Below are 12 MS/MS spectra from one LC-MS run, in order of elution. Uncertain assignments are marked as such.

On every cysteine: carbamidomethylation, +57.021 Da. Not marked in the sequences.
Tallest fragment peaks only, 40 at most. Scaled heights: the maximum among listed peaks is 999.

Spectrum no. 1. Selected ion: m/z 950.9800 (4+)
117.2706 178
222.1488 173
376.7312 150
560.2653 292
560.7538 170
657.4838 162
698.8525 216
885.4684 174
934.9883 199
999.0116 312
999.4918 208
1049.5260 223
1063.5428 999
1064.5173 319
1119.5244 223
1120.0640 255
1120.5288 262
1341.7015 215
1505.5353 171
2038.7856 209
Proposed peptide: ALERREEEANVVLTGTVEEILNVDPVQHTYSCK isolated at M+2
Est. probability: 45%
Runners-up: ALERREEEANVVLTGTVEEILN[Deamidated]VDPVQHTYSCK isolated at M+1 (prob. 10%)
The extra dalton could be deamidation or an isotope peak.
What each peak is, taking the likeliest candidate: 1063.5428 is b19²⁺; 999.0116 is b18²⁺; 560.2653 is y9²⁺; 1120.5288 is y9 isotope; 1120.0640 is b20²⁺; 1119.5244 is y9; 698.8525 is b12²⁺

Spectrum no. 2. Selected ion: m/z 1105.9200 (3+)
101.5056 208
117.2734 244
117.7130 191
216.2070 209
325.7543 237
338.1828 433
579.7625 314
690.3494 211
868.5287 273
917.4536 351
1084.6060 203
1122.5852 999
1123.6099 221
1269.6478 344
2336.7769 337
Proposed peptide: AVLTHSIQSAM[Oxidation]HSIGGVQVLFPLFAQLDYR isolated at M+1
Est. probability: 60%
What each peak is: 1122.5852 is y9; 338.1828 is y2; 917.4536 is b18²⁺; 1269.6478 is y10; 690.3494 is b13²⁺

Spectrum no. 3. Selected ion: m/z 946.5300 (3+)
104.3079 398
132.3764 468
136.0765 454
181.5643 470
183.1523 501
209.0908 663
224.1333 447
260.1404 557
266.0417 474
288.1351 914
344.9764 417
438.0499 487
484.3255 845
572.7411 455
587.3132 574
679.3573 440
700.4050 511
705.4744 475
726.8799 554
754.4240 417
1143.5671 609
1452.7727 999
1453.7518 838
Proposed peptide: TWVTLKAEQTILPLVDEALQHTTTK isolated at M+1
Est. probability: 60%
What each peak is: 1452.7727 is y13; 288.1351 is b2; 1143.5671 is y10; 587.3132 is y5; 260.1404 is a2

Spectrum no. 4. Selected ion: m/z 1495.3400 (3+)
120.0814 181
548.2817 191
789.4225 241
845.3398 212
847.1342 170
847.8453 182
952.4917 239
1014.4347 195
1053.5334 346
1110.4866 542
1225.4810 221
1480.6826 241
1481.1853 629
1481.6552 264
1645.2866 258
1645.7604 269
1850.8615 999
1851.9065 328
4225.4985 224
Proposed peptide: GLFDEEM[Oxidation]NEILTDPSDDTKGFFDPNTEENLTYLQLMER isolated at M+1
Est. probability: 30%
Runners-up: GLFDEEM[Oxidation]N[Deamidated]EILTDPSDDTKGFFDPNTEENLTYLQLMER (prob. 15%); GLFDEEM[Oxidation]NEILTDPSDDTKGFFDPNTEEN[Deamidated]LTYLQLMER (prob. 5%); GLFDEEM[Oxidation]NEILTDPSDDTKGFFDPN[Deamidated]TEENLTYLQLMER (prob. 5%)
The extra dalton could be deamidation or an isotope peak.
What each peak is, taking the likeliest candidate: 1850.8615 is y15; 1481.1853 is y25²⁺ isotope; 1053.5334 is y8; 1645.2866 is y28²⁺; 789.4225 is y6; 1480.6826 is y25²⁺; 952.4917 is y7; 548.2817 is y4; 120.0814 is immonium F

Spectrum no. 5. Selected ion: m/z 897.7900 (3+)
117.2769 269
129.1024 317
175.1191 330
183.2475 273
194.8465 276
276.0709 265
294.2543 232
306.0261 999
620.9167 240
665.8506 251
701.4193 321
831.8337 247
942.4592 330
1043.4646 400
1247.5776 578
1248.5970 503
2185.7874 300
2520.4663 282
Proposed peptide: KSTGTIIWDSQLLGFTFNDMFIR isolated at M+1
Est. probability: 60%
What each peak is: 1247.5776 is y10; 175.1191 is y1; 942.4592 is y7; 701.4193 is b7; 665.8506 is b12²⁺

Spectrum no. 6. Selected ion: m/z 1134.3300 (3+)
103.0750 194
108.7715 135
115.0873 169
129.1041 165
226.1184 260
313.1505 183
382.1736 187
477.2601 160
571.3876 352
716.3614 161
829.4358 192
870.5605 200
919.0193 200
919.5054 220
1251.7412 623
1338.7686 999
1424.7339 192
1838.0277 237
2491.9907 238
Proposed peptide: LLM[Oxidation]DINLKAPVIIIPQSSVSPNAVIADLGLIR isolated at M+1
Est. probability: 55%
What each peak is: 1338.7686 is y13; 1251.7412 is y12; 571.3876 is y5; 226.1184 is int. PQ; 919.0193 is y18²⁺; 829.4358 is b7; 313.1505 is int. PQS; 716.3614 is b6

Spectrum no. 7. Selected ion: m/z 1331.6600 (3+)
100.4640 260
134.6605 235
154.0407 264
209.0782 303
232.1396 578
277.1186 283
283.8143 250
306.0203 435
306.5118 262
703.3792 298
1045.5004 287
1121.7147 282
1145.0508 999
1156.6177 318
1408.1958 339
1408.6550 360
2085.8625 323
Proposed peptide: FETILENCGLPSILDGPGPFTVFAPSNEAVDSLRDGR isolated at M+2
Est. probability: 45%
Runners-up: FETILENCGLPSILDGPGPFTVFAPSN[Deamidated]EAVDSLRDGR isolated at M+1 (prob. 5%); FETILEN[Deamidated]CGLPSILDGPGPFTVFAPSNEAVDSLRDGR isolated at M+1 (prob. 5%)
The extra dalton could be deamidation or an isotope peak.
What each peak is, taking the likeliest candidate: 1145.0508 is y22²⁺; 232.1396 is y2; 703.3792 is y6; 277.1186 is b2

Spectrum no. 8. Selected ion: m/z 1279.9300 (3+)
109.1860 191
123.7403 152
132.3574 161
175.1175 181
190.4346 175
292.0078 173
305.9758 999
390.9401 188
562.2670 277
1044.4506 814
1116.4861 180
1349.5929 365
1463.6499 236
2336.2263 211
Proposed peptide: TSETFKNQMSTIAGDCLLSAAFIAYAGYFDQQMR isolated at M+2
Est. probability: 40%
Runners-up: TSETFKN[Deamidated]QMSTIAGDCLLSAAFIAYAGYFDQQMR isolated at M+1 (prob. 15%)
The extra dalton could be deamidation or an isotope peak.
What each peak is, taking the likeliest candidate: 1044.4506 is y8; 1349.5929 is y11; 562.2670 is y4; 175.1175 is y1

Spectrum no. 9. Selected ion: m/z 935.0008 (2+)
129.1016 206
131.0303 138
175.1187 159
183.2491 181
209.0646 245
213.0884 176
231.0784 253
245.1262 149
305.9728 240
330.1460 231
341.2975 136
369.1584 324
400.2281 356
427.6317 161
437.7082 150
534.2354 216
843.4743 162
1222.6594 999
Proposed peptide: [Acetyl]-GMVFGIPDGVLELVPQR
Est. probability: 35%
What each peak is: 400.2281 is y3; 231.0784 is b2; 330.1460 is b3; 534.2354 is b5; 175.1187 is y1

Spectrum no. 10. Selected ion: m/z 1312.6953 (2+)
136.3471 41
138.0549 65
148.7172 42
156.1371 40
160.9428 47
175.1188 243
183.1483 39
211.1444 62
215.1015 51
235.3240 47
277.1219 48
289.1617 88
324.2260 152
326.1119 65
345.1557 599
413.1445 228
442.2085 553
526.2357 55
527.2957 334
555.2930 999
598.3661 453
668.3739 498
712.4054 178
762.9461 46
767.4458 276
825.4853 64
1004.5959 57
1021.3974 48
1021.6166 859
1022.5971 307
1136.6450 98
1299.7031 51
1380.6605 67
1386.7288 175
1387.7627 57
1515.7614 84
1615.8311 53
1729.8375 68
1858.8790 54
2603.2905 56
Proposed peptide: [Delta:H(2)C(2)]-FGNPLLVQDVESYDPVLNPVLNR
Est. probability: 90%
Mods: an acetaldehyde adduct on the N-terminus
Error: +4.4 ppm
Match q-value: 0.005
Source protein: Cytoplasmic dynein 1 heavy chain 1 (DYNC1H1, Q14204)
What each peak is: 555.2930 is b5; 1021.6166 is y9; 345.1557 is b3; 442.2085 is b4; 668.3739 is b6; 598.3661 is y5; 527.2957 is a5; 767.4458 is b7; 175.1188 is y1; 712.4054 is y6; 1386.7288 is y12; 324.2260 is int. PLL; 1136.6450 is y10; 289.1617 is y2; 1515.7614 is y13; 825.4853 is y7; 211.1444 is int. PL; 1004.5959 is y9-NH3; 215.1015 is int. DV; 1299.7031 is y11; 183.1483 is int. PL-CO

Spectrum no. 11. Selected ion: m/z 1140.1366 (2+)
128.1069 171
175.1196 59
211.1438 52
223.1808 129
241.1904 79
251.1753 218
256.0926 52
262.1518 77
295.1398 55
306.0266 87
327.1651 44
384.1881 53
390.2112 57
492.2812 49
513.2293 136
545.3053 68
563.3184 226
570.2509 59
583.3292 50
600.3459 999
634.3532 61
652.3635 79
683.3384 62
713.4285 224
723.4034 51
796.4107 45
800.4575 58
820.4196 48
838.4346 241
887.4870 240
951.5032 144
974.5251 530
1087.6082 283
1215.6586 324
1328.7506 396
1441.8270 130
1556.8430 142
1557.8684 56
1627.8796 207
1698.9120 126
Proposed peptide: [Acetyl]-LLGPSAAADILQLSSSLPLQSR
Est. probability: 60%
What each peak is: 600.3459 is y5; 974.5251 is y9; 1328.7506 is y12; 1215.6586 is y11; 1087.6082 is y10; 838.4346 is b9; 887.4870 is y8; 563.3184 is b6-H2O; 713.4285 is y6; 251.1753 is b2-H2O; 1627.8796 is y15; 128.1069 is a1; 951.5032 is b10; 1556.8430 is y14; 513.2293 is int. PSAAAD; 1441.8270 is y13; 1698.9120 is y16; 241.1904 is a2; 652.3635 is b7; 262.1518 is y2; 634.3532 is b7-H2O; 175.1196 is y1; 800.4575 is y7; 390.2112 is y3; 211.1438 is int. LP; 723.4034 is b8; 583.3292 is y5-NH3; 492.2812 is b5-H2O; 820.4196 is b9-H2O; 327.1651 is int. PSAA

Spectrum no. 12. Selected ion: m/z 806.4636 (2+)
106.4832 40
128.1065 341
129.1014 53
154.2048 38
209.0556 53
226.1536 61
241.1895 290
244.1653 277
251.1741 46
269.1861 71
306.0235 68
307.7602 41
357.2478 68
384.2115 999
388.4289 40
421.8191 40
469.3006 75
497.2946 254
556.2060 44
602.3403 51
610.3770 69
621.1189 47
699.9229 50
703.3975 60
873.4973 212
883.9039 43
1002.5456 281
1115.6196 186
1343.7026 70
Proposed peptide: [Acetyl]-LLDLLEGLTGTSLPK
Est. probability: 90%
Mods: acetylation on the N-terminus
Error: -0.3 ppm
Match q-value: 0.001
Source protein: Utrophin (UTRN, P46939)
What each peak is: 384.2115 is b3; 128.1065 is a1; 241.1895 is a2; 1002.5456 is y10; 244.1653 is y2; 497.2946 is b4; 873.4973 is y9; 1115.6196 is y11; 469.3006 is a4; 269.1861 is b2; 610.3770 is b5; 357.2478 is y3; 226.1536 is y2-H2O; 703.3975 is y7; 129.1014 is y1-H2O; 602.3403 is y6; 251.1741 is b2-H2O

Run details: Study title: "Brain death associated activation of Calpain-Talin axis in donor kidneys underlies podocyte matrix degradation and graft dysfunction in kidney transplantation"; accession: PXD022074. The sample material stems from Homo sapiens. The sample was digested using trypsin. The measurements were made on Q Exactive HF.